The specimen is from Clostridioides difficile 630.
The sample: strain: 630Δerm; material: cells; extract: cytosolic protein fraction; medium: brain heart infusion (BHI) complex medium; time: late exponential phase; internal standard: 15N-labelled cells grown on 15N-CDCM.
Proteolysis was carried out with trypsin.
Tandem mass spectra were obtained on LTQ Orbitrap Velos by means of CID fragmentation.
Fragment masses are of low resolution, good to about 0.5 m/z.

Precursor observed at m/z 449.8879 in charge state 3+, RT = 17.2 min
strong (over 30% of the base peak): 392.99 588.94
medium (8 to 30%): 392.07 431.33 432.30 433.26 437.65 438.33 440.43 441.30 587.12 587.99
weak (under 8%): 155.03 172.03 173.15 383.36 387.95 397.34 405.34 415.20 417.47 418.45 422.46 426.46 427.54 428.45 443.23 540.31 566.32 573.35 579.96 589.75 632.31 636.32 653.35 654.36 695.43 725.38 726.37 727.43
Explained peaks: b2 (172.03), y4 or b7^2 (392.07), y11^3 (392.99), y12^3 (431.33), y6 (566.32), y11^2 (588.94), b6 (653.35), y7 (695.43)
Best match: GNPDRIESSSASK
Certainty: 90%
Next best: none
PTMs: none; Elemental formula: C53H90N18O23; Intensity explained: 50%; Cleavages seen: 4 of 12; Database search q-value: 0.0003; Protein match: Glycine reductase complex component B gamma subunit (Selenocysteine) (grdB, Q185M3); Species: Clostridioides difficile; Neutral mass: 1346.642 Da